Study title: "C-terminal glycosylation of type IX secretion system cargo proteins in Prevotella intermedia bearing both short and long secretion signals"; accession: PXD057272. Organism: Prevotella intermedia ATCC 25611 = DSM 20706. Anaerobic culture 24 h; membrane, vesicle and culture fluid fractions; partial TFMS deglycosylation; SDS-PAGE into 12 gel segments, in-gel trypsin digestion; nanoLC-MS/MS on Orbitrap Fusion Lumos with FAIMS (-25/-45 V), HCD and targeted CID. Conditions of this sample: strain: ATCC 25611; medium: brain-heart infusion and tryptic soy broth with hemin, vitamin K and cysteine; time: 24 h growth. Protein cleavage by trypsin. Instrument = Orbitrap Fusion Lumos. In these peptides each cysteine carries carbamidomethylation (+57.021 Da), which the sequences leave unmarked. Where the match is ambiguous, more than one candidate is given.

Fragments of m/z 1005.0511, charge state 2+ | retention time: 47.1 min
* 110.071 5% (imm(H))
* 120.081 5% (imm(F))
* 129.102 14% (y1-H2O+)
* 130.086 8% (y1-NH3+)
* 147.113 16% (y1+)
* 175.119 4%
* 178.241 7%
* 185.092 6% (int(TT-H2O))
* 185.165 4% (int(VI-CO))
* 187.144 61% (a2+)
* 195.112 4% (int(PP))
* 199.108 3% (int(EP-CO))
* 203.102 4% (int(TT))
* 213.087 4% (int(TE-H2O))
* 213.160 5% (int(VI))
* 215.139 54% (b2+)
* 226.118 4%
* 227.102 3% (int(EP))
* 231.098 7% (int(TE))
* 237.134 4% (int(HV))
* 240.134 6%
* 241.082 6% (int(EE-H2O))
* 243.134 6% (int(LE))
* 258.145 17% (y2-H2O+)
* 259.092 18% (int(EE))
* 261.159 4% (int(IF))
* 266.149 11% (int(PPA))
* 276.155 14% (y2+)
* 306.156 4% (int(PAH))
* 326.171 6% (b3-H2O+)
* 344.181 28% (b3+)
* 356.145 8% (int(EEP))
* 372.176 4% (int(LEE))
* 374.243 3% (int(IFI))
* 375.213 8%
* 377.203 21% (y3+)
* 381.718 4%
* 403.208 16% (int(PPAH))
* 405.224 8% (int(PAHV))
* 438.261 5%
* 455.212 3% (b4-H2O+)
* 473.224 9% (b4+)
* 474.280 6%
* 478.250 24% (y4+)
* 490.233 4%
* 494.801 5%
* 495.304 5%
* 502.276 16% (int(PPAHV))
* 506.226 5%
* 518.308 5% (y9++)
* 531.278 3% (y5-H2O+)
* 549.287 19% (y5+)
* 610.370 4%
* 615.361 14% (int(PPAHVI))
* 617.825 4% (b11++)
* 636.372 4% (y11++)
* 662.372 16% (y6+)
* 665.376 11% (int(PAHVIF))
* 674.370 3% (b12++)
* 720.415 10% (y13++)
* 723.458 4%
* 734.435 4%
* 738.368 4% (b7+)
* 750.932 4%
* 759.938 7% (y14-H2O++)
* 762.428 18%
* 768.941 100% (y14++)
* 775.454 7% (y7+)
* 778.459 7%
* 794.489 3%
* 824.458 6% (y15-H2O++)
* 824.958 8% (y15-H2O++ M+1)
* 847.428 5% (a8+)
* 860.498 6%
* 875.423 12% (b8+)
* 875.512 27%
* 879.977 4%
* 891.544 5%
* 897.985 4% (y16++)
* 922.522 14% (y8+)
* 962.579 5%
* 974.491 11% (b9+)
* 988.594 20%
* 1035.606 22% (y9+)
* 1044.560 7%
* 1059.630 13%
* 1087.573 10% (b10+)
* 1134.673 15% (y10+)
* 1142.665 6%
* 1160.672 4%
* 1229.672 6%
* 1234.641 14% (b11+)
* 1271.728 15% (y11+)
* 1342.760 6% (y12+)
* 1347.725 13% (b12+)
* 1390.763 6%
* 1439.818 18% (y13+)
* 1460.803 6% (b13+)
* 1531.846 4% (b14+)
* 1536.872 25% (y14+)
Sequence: TLEEPPAHVIFILATTEK, probability 0.99
Modifications: none | Calculated mass: 2008.0881 Da | Precursor error: -0.2 ppm | Matched intensity: 80% | Cleavages seen: 16 of 17 | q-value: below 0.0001 | Observed mass: 2008.088 Da